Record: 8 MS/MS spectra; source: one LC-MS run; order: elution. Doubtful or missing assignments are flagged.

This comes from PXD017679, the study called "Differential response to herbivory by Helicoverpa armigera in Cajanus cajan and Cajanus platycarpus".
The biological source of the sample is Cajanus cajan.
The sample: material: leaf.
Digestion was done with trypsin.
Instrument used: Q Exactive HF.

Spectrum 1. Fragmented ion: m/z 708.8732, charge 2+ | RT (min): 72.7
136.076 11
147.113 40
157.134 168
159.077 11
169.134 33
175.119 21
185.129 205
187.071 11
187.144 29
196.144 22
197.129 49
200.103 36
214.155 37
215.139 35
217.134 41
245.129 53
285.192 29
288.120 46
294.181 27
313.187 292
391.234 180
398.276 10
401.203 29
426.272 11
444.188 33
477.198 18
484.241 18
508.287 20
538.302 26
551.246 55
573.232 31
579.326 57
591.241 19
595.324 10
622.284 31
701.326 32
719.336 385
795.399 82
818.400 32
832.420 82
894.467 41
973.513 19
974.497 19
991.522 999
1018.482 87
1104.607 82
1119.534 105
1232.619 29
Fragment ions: y1 (147.113), a2 (157.134), b2 (185.129), internal-TGE (288.120), internal-ITGE (401.203), internal-PAGW(+31.99) (444.188), y3-NH3 (477.198), y4 (551.246), internal-PAGW(+31.99)E (573.232), y5 (622.284), y6-H2O (701.326), y6 (719.336), y7 (832.420), y9 (1018.482), y10 (1119.534), y11 (1232.619)
Leading candidate: AIITGELPAGW(+31.99)EK, fairly confident

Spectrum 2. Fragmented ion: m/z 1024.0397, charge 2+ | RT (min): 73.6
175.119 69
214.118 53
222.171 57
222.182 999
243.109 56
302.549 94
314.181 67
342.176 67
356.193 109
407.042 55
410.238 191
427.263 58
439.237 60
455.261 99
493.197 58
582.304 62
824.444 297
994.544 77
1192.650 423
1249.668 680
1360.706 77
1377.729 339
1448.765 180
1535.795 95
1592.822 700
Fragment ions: y1 (175.119), internal-NV (214.118), internal-GAN (243.109), internal-GANV (342.176), b4 (356.193), a5 (427.263), b5 (455.261), y4 (582.304), y6 (824.444), y8 (994.544), y10 (1192.650), y11 (1249.668), y12-NH3 (1360.706), y12 (1377.729), y13 (1448.765), y14 (1535.795), y15 (1592.822)
Leading candidate: LGANVGSAQGPTGLGK(+57.02)YLMR, leaning

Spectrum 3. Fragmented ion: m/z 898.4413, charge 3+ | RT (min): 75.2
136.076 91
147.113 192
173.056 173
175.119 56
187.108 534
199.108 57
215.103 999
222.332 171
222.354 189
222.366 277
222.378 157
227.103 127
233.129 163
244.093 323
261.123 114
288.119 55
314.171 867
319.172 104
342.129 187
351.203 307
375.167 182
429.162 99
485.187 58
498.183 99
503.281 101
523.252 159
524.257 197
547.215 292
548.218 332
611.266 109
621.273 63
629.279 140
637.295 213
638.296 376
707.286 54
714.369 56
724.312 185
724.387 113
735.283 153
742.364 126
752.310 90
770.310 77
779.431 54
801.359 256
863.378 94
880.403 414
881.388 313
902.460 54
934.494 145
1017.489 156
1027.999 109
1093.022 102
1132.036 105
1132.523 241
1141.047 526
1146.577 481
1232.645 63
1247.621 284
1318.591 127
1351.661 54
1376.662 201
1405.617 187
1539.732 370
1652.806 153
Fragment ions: imm(Y) (136.076), y1 (175.119), a2 (187.108), internal-TP (199.108), b2 (215.103), internal-PE (227.103), b3 (314.171), y3 (319.172), internal-PED (342.129), internal-PEDS (429.162), internal-PEDSSL (629.279), y9 (934.494), y19^2 (1027.999), y21-H2O^2 (1132.036), y21-NH3^2 (1132.523), y21^2 (1141.047), y11 (1146.577), y12 (1247.621), y13 (1376.662), y14 (1539.732), y15 (1652.806)
Leading candidate: N(+0.98)VVVPEDSSLLYETPDKSSAIEGSR, fairly confident

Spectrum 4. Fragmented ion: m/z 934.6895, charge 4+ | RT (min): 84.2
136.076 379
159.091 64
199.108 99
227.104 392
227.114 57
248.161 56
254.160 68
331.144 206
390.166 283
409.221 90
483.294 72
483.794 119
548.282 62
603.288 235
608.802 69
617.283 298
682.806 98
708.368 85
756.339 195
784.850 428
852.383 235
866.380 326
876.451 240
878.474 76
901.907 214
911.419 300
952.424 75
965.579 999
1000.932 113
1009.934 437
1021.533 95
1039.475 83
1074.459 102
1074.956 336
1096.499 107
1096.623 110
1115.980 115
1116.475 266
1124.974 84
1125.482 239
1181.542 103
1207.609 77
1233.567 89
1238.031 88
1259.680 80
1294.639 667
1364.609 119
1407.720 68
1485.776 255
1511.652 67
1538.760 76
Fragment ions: imm(Y) (136.076), internal-TP (199.108), internal-PE (227.104), y2 (248.161), b2 (254.160), internal-PEY (390.166), y9^2 (483.294), y9^2 M+1 (483.794), b12^2 (617.283), b13^2 (682.806), b14^2 (756.339), b15^2 (784.850), b16^2 (866.380), b17^2 (901.907), b9 (911.419), b18^2 (952.424), y9 (965.579), b19-H2O^2 (1000.932), b19^2 (1009.934), b10 (1039.475), b20^2 (1074.459), b20^2 M+1 (1074.956), b11 (1096.499), y10 (1096.623), b21-H2O^2 (1115.980), b21-NH3^2 (1116.475), b21^2 (1124.974), b21^2 M+1 (1125.482), b12 (1233.567), b23^2 (1238.031), y11 (1259.680), b13 (1364.609), y13 (1485.776), b14 (1511.652)
Leading candidate: RPEEVGAGDQGHMFGYATDETPEYMPLSHVLATK picked at isotope +2, confident

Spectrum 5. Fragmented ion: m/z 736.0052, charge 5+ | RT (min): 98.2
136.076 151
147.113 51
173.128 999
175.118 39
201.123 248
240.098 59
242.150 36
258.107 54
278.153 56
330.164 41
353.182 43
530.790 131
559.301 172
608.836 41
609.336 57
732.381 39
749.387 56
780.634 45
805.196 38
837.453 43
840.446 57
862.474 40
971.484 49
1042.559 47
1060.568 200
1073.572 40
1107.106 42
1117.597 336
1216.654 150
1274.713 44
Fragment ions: imm(Y) (136.076), y1 (147.113), a2 (173.128), b2 (201.123), internal-EQ-H2O (240.098), internal-QI (242.150), internal-EQ (258.107), y2 (278.153), b3 (330.164), y9^2 (530.790), y10^2 (559.301), y11^2 (608.836), y11^2 M+1 (609.336), y6 (749.387), y7 (862.474), y9-H2O (1042.559), y9 (1060.568), y10 (1117.597), y11 (1216.654)
Leading candidate: SLEQIYLHSLPIKEHQIVDTLVGPTLKDEVMK picked at isotope +2, fairly confident

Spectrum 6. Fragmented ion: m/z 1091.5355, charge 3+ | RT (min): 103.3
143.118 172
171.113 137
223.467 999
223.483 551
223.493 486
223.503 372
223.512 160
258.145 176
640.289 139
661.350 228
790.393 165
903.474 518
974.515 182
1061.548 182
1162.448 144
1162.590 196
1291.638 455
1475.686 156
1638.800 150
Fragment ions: a2 (143.118), b2 (171.113), y2-H2O (258.145), b7-H2O (640.289), y6 (661.350), y7 (790.393), y8 (903.474), y9 (974.515), y10 (1061.548), y11 (1162.590), y12 (1291.638)
Leading candidate: AVATEDAQGYAEKEGLSFIETSALEATNVEK picked at isotope +1, fairly confident

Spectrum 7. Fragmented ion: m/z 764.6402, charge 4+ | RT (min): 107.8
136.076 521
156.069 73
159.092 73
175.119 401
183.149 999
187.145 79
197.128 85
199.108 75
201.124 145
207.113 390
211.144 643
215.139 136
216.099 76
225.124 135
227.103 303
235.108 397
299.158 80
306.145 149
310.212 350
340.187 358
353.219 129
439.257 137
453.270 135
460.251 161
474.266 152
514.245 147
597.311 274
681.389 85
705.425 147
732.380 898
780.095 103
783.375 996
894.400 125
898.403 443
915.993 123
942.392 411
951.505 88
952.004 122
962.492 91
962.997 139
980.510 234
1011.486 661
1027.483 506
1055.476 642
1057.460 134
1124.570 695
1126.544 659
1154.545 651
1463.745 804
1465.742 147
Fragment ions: imm(Y) (136.076), y1 (175.119), internal-PI-CO (183.149), internal-VP (197.128), internal-EP-CO (199.108), internal-IS (201.124), a2 (207.113), internal-PI (211.144), internal-SQ (216.099), internal-EP (227.103), b2 (235.108), y5^2 (299.158), b3 (306.145), internal-LVP (310.212), internal-PEI (340.187), internal-PIVE (439.257), internal-PEIL (453.270), y4 (460.251), y5 (597.311), y13^2 (732.380), y7 (783.375), y8 (898.403), b9 (942.392), y17^2 (951.505), y17^2 M+1 (952.004), y9 (1011.486), a10 (1027.483), b10 (1055.476), y10 (1124.570), a11 (1126.544), b11 (1154.545), b14 (1463.745)
Leading candidate: YAAISQDNGLVPIVEPEILLDGEHGIDR + a sodium ion in place of a proton (+21.982 Da) (site open), fairly confident

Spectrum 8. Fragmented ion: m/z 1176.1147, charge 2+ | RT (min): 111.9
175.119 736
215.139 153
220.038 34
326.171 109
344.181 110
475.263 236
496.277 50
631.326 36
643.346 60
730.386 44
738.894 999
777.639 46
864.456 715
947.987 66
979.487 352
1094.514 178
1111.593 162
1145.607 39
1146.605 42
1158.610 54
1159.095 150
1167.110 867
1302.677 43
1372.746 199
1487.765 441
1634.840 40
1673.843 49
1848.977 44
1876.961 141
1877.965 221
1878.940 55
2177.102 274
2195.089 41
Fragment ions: y1 (175.119), a2 (215.139), b3-H2O (326.171), b3 (344.181), y3 (475.263), b5-H2O (496.277), b6-H2O (643.346), y11-NH3^2 (730.386), y11^2 (738.894), y6 (864.456), y15^2 (947.987), y7 (979.487), y8 (1094.514), y18^2 (1111.593), prec-H2O^2 (1167.110), b12 (1372.746), b13 (1487.765), b14 (1634.840), y13-NH3 (1673.843), a16 (1848.977), b16 (1876.961), b16 M+1 (1877.965), b18 (2177.102)
Leading candidate: EITLGFVDLLRDDFIEK(+57.02)DR, leaning